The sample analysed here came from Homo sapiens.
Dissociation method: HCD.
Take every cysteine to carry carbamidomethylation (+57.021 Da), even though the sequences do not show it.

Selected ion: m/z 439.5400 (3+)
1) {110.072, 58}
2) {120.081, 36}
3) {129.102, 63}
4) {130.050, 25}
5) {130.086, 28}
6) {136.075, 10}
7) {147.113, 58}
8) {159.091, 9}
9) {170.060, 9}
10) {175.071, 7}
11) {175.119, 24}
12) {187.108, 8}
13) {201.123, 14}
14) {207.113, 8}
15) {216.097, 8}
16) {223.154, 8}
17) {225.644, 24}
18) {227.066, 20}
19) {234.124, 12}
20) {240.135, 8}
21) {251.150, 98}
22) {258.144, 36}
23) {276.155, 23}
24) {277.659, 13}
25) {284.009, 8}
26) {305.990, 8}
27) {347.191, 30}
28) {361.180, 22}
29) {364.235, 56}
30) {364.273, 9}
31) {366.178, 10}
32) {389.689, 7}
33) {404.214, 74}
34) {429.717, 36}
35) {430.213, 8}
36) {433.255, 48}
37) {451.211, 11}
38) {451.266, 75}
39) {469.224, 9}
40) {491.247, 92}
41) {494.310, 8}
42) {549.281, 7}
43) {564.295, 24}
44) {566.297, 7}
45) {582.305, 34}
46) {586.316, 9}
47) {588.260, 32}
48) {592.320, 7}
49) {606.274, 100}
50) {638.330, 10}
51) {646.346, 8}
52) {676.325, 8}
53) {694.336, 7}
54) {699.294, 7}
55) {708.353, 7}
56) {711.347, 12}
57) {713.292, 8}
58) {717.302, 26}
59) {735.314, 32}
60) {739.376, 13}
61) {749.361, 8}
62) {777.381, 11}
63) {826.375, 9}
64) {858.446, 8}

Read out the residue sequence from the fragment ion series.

The precursor at m/z 439.5400 with charge 3+ has a neutral mass of 1315.598 Da.

The y ladder begins at 19.018 (water plus a proton) and is read from the C-terminus:
y1 147.113: +128.095 = K
y2 276.155: +129.042 = E
y3 347.191: +71.036 = A
y4 404.214: +57.023 = G
y5 491.247: +87.033 = S
y6 606.274: +115.027 = D
y7 735.314: +129.040 = E
From: last y ion; to: whole peptide (MH+); difference: 581.29 = an unread stretch

b series, N-terminal residue first, counted from a proton (1.007):
b2 251.150: +250.143 = tentatively H + L/I, order unknown
b3 364.235: +113.085 = L/I
b4 451.266: +87.031 = S
b5 582.305: +131.039 = M
b6 711.347: +129.042 = E
b7 826.375: +115.028 = D

These singly charged ions give only part of the sequence: [gap 250.143]LSMEDSGAEK. I and L are not distinguished.

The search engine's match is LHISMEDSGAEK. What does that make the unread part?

250.143 = LH (calculated 250.143)
The whole peptide comes to 1315.608 Da, against 1315.598 measured.

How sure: good, 90%
Matched peaks:
110.072 immonium H
129.102 y1-H2O
130.086 y1-NH3
147.113 y1
201.123 internal IS
216.097 internal SGA
223.154 a2
251.150 b2
258.144 y2-H2O
276.155 y2
347.191 y3
364.235 b3
404.214 y4
433.255 b4-H2O
451.266 b4
469.224 internal HISM
491.247 y5
564.295 b5-H2O
582.305 b5
588.260 y6-H2O
606.274 y6
711.347 b6
717.302 y7-H2O
735.314 y7
826.375 b7